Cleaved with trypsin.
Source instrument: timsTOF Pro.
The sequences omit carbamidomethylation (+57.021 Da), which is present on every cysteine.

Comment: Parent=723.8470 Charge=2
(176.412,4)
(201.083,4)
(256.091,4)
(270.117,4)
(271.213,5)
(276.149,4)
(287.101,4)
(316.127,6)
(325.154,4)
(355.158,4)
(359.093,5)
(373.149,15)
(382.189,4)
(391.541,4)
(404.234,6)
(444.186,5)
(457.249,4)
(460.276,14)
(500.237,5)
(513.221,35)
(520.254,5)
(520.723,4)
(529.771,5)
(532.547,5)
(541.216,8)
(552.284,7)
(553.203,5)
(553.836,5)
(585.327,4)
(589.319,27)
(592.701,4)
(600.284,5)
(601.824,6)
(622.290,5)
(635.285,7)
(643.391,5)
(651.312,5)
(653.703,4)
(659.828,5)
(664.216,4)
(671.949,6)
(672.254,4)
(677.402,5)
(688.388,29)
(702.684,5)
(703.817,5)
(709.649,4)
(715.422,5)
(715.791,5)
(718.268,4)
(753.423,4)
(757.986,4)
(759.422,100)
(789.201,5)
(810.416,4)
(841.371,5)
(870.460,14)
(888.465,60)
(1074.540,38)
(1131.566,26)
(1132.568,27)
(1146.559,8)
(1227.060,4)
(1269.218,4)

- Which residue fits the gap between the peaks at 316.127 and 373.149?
  The gap is 57.022, which matches glycine (G), residue mass 57.021.

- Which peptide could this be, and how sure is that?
  EWGWEAVEALEK
Probability: 99%
Alternative assignments: none in contention

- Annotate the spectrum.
  316.13  b2
373.15  b3
444.19  internal-GWEA
460.28  y4
541.22  b4-H2O
589.32  y5
688.39  y6
759.42  y7
870.46  y8-H2O
888.47  y8
1074.54  y9
1131.57  y10
1132.57  y10 13C

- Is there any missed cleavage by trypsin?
  None.

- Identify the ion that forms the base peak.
  m/z 759.422 is due to y7, that is, the last 7 residues (AVEALEK), charge 1+.